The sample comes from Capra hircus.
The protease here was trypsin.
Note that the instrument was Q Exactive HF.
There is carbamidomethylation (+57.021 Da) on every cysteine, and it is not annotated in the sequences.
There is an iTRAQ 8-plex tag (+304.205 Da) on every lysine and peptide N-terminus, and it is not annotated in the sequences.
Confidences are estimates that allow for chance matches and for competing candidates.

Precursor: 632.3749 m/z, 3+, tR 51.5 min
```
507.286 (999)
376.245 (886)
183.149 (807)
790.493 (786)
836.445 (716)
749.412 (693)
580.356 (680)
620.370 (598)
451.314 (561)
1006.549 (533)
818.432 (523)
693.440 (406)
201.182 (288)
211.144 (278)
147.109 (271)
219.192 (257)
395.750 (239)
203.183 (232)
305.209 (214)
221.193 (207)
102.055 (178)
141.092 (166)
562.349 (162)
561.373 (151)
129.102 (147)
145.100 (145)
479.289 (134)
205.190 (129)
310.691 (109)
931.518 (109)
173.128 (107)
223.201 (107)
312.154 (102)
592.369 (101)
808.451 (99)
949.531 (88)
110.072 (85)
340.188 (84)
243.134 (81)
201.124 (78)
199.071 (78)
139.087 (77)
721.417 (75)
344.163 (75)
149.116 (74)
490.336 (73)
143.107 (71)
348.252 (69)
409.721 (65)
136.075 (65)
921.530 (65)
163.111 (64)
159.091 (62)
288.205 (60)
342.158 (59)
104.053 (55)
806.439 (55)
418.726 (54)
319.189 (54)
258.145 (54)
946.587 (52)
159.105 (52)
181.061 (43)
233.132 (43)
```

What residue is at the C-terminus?
Lysine [K].

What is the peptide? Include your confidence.
AMLESIGVPLEK 99%

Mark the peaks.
[(451.314, "y1 +K"), (580.356, "y2 +E"), (693.440, "y3 +L"), (790.493, "y4 +P"), (395.750, "y4++"), (946.587, "y6 +GV"), (376.245, "b1 +A"), (507.286, "b2 +M"), (620.370, "b3 +L"), (749.412, "b4 +E"), (836.445, "b5 +S"), (949.531, "b6 +I"), (1006.549, "b7 +G"), (562.349, "y2-H2O"), (818.432, "b5-H2O"), (931.518, "b6-H2O"), (348.252, "a1"), (479.289, "a2"), (592.369, "a3"), (721.417, "a4"), (808.451, "a5"), (921.530, "a6"), (173.128, "int. SI-CO"), (183.149, "int. PL-CO"), (201.124, "int. SI"), (211.144, "int. PL"), (243.134, "int. LE"), (258.145, "int. SIG"), (102.055, "imm(E)"), (104.053, "imm(M)"), (305.209, "cleaved tag")]

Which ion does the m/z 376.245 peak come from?
Ion b1 is the peak at m/z 376.245: the first residue (A), charge 1+.